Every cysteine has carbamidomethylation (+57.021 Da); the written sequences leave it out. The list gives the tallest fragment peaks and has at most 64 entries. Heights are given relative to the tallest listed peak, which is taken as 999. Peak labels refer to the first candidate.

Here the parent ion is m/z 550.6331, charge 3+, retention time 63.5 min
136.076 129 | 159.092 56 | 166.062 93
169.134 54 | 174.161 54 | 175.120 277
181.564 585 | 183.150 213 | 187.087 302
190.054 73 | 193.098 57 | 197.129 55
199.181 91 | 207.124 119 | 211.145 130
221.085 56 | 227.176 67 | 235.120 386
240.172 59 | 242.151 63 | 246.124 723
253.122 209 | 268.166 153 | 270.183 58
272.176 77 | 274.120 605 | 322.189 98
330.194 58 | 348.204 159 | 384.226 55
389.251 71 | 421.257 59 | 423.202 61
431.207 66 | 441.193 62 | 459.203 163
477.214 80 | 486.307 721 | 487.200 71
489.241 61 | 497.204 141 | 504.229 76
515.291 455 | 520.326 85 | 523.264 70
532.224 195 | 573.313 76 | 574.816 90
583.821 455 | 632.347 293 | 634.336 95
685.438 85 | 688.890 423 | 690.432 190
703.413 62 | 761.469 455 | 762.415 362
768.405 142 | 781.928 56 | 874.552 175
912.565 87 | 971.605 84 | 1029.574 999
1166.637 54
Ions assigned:
159.092	imm(W)
175.120	y1
183.150	int(LP-CO)
207.124	int(PH-CO)
211.145	int(LP)
235.120	int(PH)
240.172	int(PK(ac)-CO)
246.124	a2
268.166	int(PK(ac))
274.120	b2
348.204	int(LPH)
389.251	y3
515.291	y8²⁺
574.816	y9-H2O²⁺
583.821	y9²⁺
632.347	y10²⁺
688.890	y11²⁺
762.415	y6
781.928	y12²⁺
1029.574	y8
1166.637	y9
Putative peptide: SWLPHPK(ac)PFETLR [99%]
Chemical formula: C79H116N20O19
Explained intensity: 52%
Neutral mass: 1648.877 Da
Order not fixed by the main ion series: P6-K7, P8-E10, T11-L12

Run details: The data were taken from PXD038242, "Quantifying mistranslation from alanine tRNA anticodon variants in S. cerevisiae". Biological source: Saccharomyces cerevisiae. Sample details: material: cells; medium: medium lacking leucine and uracil. Peptides were generated by digestion with trypsin. The instrument in this experiment was Orbitrap Eclipse; ions were fragmented by HCD.